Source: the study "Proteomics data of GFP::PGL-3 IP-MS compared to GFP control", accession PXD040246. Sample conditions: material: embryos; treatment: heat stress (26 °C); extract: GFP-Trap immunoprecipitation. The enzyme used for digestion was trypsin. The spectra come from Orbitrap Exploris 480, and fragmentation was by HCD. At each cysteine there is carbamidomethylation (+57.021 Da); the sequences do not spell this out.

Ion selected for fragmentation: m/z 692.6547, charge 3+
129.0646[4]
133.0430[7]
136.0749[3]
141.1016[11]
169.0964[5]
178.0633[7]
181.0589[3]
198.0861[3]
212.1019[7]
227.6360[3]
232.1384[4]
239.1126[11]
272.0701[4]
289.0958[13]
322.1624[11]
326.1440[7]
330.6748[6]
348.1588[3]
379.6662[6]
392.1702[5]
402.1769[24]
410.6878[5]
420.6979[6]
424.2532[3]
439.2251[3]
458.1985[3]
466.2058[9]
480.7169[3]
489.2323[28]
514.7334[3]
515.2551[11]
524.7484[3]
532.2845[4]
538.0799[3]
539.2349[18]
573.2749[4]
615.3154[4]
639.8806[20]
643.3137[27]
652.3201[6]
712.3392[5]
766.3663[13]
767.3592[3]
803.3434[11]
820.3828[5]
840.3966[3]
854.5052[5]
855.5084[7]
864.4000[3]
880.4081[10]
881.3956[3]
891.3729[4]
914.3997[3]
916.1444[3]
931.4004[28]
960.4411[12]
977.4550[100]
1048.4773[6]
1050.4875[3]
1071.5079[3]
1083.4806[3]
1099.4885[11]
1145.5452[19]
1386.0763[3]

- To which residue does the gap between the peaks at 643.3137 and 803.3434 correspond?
  A gap of 160.0297 fits cysteine (C) with carbamidomethylation, residue mass 160.0306.

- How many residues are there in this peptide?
  Residue count: 17.

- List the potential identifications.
  * THYLQCQPAPNNLFCGR 0.99

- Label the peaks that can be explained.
  133.04: imm. C(cam), 136.07: imm. Y, 141.10: int. PA-CO, 169.10: int. PA, 212.10: int. PN, 232.14: y2, 239.11: b2, 289.10: int. QC, 322.16: b5^2, 326.14: int. PNN, 392.17: y3, 402.18: b3, 439.23: int. PNNL, 466.21: b7^2, 480.72: y8-NH3^2, 489.23: y8^2, 514.73: b8^2, 515.26: b4, 524.75: y9^2, 539.23: y4, 573.27: y10^2, 643.31: b5, 652.32: y5, 766.37: y6, 803.34: b6, 880.41: y7, 914.40: b15-NH3^2, 931.40: b7, 960.44: y8-NH3, 977.46: y8, 1048.48: y9, 1099.49: b9, 1145.55: y10

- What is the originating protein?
  Chitin-binding type-2 domain-containing protein (pqn-74, Q9XUB6), residues 288 to 304.